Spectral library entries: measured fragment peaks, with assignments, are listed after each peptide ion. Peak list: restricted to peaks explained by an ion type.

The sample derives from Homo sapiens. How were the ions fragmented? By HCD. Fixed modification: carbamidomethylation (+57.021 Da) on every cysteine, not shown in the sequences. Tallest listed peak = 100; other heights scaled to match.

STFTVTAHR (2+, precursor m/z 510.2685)
MZ 110.072 INT 18 = imm(H)
MZ 120.081 INT 76 = imm(F)
MZ 161.093 INT 21 = a2
MZ 171.077 INT 7 = b2-H2O
MZ 173.129 INT 8 = TV-CO internal
MZ 175.120 INT 31 = y1
MZ 189.088 INT 25 = b2
MZ 201.124 INT 8 = TV internal
MZ 209.103 INT 7 = AH internal
MZ 221.129 INT 25 = TF-CO internal
MZ 231.114 INT 9 = TF-H2O internal
MZ 249.124 INT 16 = TF internal
MZ 312.179 INT 12 = y2
MZ 318.146 INT 24 = b3-H2O
MZ 342.693 INT 8 = y6++
MZ 383.217 INT 28 = y3
MZ 407.221 INT 13 = y7-H2O++
MZ 416.229 INT 24 = y7++
MZ 419.193 INT 17 = b4-H2O
MZ 437.202 INT 9 = b4
MZ 484.264 INT 100 = y4
MZ 501.262 INT 9 = prec-H2O++
MZ 583.333 INT 79 = y5
MZ 684.381 INT 93 = y6
MZ 831.449 INT 57 = y7
Certainty: 99%

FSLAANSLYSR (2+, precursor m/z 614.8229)
MZ 120.082 INT 42 = imm(F)
MZ 136.077 INT 85 = imm(Y)
MZ 173.130 INT 7 = SL-CO internal
MZ 185.130 INT 12 = LA internal
MZ 201.125 INT 9 = SL internal
MZ 207.114 INT 39 = a2
MZ 217.098 INT 11 = b2-H2O
MZ 233.094 INT 23 = YS-H2O internal
MZ 235.109 INT 32 = b2
MZ 251.104 INT 29 = YS internal
MZ 262.152 INT 7 = y2
MZ 272.162 INT 9 = SLA internal
MZ 330.183 INT 34 = b3-H2O
MZ 348.193 INT 13 = b3
MZ 425.216 INT 15 = y3
MZ 538.302 INT 15 = y4
MZ 625.338 INT 27 = y5
MZ 739.377 INT 54 = y6
MZ 810.415 INT 96 = y7
MZ 864.432 INT 11 = y8-NH3
MZ 881.453 INT 100 = y8
MZ 994.540 INT 35 = y9
MZ 1081.574 INT 19 = y10
Certainty: 99%

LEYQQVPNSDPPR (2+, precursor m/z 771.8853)
MZ 136.077 INT 13 = imm(Y)
MZ 175.120 INT 15 = y1
MZ 215.140 INT 8 = a2
MZ 243.135 INT 16 = b2
MZ 255.147 INT 1 = y2-NH3
MZ 257.126 INT 4 = QQ internal
MZ 272.173 INT 2 = y2
MZ 292.131 INT 15 = YQ internal
MZ 311.171 INT 1 = VPN internal
MZ 351.217 INT 7 = y3-H2O
MZ 352.201 INT 3 = y3-NH3
MZ 356.194 INT 2 = QQV internal
MZ 369.227 INT 100 = y3
MZ 406.200 INT 2 = b3
MZ 414.166 INT 3 = PNSD internal
MZ 420.190 INT 7 = YQQ internal
MZ 519.259 INT 3 = YQQV internal
MZ 534.264 INT 2 = b4
MZ 662.317 INT 3 = b5
MZ 761.394 INT 1 = b6
MZ 765.361 INT 1 = y7-NH3
MZ 782.384 INT 56 = y7
MZ 881.453 INT 10 = y8
MZ 992.492 INT 2 = y9-NH3
MZ 1009.515 INT 8 = y9
MZ 1137.565 INT 1 = y10
Certainty: 99%

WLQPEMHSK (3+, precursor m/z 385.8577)
MZ 110.071 INT 37 = imm(H)
MZ 129.102 INT 14 = y1-H2O
MZ 147.113 INT 12 = y1
MZ 159.092 INT 94 = imm(W)
MZ 225.099 INT 15 = HS internal
MZ 234.145 INT 14 = y2
MZ 242.149 INT 14 = LQ internal
MZ 251.625 INT 10 = y4++
MZ 269.107 INT 16 = MH internal
MZ 272.176 INT 41 = a2
MZ 300.169 INT 10 = b2
MZ 364.674 INT 34 = y6++
MZ 371.204 INT 34 = y3
MZ 419.696 INT 28 = y7-H2O++
MZ 420.194 INT 44 = y7-NH3++
MZ 502.245 INT 39 = y4
MZ 728.338 INT 100 = y6
Certainty: 99%

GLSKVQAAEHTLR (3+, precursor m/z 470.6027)
MZ 110.071 INT 24 = imm(H)
MZ 175.119 INT 25 = y1
MZ 215.141 INT 12 = TL internal
MZ 263.658 INT 72 = y4++
MZ 386.242 INT 54 = b4
MZ 389.251 INT 59 = y3
MZ 464.596 INT 28 = prec-H2O+++
MZ 512.779 INT 57 = y9++
MZ 513.282 INT 60 = y9++ 13C
MZ 526.311 INT 92 = y4
MZ 576.831 INT 69 = y10++
MZ 655.351 INT 66 = y5
MZ 726.396 INT 56 = y6
MZ 797.429 INT 100 = y7
MZ 925.486 INT 73 = y8
MZ 1024.545 INT 100 = y9
Certainty: 99%